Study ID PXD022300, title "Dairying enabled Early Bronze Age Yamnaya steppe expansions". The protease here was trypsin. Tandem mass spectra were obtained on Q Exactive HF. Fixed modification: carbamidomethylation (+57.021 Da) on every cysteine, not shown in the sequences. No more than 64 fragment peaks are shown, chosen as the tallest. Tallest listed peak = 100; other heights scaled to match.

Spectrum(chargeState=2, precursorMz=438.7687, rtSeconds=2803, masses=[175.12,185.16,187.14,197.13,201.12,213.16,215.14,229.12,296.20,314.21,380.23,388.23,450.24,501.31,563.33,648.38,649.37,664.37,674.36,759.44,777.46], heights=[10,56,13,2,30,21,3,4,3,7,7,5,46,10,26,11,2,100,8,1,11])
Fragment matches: 175.12 [y1 +R]; 450.24 [y4 +GFA]; 563.33 [y5 +L]; 664.37 [y6 +T]; 777.46 [y7 +L]; 213.16 [b2 +VL]; 314.21 [b3 +T]; 759.44 [y7-H2O]; 380.23 [y7-H2O^2]; 296.20 [b3-H2O]; 185.16 [a2]; 187.14 [int. LT-CO]; 197.13 [int. LT-H2O]; 215.14 [int. LT]
Interpretation: VLTLGFAR, 95%
PTMs: none
Error: -0.0 ppm
Matched intensity: 81%
Cleavages seen: 5 of 7
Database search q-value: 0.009
Neutral mass: 875.523 Da